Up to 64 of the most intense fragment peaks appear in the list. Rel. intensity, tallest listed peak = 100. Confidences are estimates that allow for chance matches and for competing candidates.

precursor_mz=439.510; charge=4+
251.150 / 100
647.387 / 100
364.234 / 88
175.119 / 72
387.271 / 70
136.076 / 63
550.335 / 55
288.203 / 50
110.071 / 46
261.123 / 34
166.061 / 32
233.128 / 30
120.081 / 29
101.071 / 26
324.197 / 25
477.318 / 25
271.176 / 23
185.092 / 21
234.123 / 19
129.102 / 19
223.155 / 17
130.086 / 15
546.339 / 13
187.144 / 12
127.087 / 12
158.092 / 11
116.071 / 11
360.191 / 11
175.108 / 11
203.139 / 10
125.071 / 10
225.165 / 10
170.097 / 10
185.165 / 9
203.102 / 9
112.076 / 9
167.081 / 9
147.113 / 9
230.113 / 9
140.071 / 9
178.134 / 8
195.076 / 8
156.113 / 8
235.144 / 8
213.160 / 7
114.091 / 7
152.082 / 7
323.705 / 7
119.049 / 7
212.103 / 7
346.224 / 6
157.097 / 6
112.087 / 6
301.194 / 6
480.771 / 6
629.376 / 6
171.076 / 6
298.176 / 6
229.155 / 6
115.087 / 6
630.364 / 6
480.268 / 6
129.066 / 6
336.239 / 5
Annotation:
175.12,y1 +R
288.20,y2 +L
387.27,y3 +V
550.34,y4 +Y
647.39,y5 +P
324.20,y5(2+)
251.15,b2 +IH
364.23,b3 +L
477.32,b4 +I
158.09,y1-17
271.18,y2-17
630.36,y5-17
346.22,b3-18
546.34,b5-18
223.16,a2
336.24,a3
175.11,int TT-28
185.09,int TT-18
185.17,int VL-28
203.10,int TT
212.10,int TQ-18
213.16,int VL
230.11,int TQ
233.13,int PY-28
261.12,int PY
360.19,int PYV
101.07,Imm-Q
110.07,Imm-H
112.09,Imm-R-17
136.08,Imm-Y
Match: IHLISTQTTIPYVLR
Probability correct: 99%
Also possible: none found
Modified residues: none | Theoretical neutral mass: 1754.0091 Da | Share of listed intensity explained: 74% | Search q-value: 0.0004 | Measured neutral mass: 1754.011 Da

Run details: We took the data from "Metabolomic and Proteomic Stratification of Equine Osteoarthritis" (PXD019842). The sample derives from Equus caballus. Sample details: material: synovial fluid; extract: ProteoMiner depleted. Cleavage enzyme: trypsin. Mass spectrometer used: Q Exactive.